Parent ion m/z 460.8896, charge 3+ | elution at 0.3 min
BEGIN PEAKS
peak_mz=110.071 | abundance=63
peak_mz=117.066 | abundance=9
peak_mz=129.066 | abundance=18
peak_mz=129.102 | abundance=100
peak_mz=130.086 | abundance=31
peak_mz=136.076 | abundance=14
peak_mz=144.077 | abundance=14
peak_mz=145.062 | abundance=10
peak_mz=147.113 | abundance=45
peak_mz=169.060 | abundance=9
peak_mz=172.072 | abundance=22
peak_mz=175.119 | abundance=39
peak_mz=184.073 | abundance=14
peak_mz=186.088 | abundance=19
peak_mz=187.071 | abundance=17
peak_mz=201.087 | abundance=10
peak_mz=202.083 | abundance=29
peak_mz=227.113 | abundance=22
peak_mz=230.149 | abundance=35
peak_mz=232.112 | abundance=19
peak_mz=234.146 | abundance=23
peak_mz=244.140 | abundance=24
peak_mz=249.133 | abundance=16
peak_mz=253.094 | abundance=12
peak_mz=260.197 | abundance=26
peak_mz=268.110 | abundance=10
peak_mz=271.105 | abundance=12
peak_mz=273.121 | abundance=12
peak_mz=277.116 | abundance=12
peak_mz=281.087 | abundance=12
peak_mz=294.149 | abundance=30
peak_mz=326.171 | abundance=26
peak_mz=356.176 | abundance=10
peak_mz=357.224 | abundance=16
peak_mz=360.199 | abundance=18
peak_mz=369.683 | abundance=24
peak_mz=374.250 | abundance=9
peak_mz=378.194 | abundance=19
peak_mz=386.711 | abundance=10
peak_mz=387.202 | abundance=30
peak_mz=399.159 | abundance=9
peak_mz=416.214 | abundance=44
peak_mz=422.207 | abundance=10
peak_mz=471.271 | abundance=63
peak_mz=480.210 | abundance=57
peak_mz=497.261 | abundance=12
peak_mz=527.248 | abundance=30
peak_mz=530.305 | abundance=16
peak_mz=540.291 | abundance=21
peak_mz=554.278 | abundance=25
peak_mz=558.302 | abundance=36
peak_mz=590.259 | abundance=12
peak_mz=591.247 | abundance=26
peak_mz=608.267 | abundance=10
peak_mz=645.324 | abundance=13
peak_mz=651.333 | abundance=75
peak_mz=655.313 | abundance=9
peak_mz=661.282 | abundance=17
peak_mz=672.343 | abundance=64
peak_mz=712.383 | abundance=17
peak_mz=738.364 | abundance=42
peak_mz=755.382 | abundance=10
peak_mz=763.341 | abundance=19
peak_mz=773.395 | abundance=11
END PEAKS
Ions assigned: y(1) at 147.113, y(2) at 294.149, y(4) at 480.210, y(5) at 608.267, b(2) at 244.140, b(3) at 357.224, b(4) at 471.271, b(5) at 558.302, b(6) at 672.343, b(7) at 773.395, b(7) 2+ at 387.202, y(1)-H2O at 129.102, y(1)-NH3 at 130.086, y(2)-CH4SO at 230.149, y(4)-CH4SO at 416.214, y(5)-H2O at 590.259, y(5)-NH3 at 591.247, y(6)-CH4SO at 645.324, b(2)-NH3 at 227.113, b(5)-H2O at 540.291, b(6)-NH3 at 655.313, b(7)-H2O at 755.382, b(7)-H2O 2+ at 378.194, a(5) at 530.305
Peptide candidates:
1) SRLNSNTQGEM(+15.99)K (confidence 0.99)
Monoisotopic mass: 1379.6463 Da | Intensity explained: 48% | Cleavages seen: 9 of 11 | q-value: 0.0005 | Protein's organism: Homo sapiens | Residues the ladder does not order: S1-R2, G9-E10

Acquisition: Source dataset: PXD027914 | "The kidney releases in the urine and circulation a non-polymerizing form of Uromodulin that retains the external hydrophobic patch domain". The sample originates from Homo sapiens. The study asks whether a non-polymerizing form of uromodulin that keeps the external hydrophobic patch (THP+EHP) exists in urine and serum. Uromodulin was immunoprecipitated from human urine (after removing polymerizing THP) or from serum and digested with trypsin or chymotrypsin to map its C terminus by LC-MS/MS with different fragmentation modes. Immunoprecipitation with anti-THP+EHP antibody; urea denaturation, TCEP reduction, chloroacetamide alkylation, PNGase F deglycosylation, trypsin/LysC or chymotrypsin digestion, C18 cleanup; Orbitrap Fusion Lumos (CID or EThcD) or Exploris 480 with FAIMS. Conditions of this sample: material: urine; method: Orbitrap Exploris 480, FAIMS 3 compensation voltages, 180 min gradient. Digestion protease: trypsin. The peptide ions were fragmented by HCD.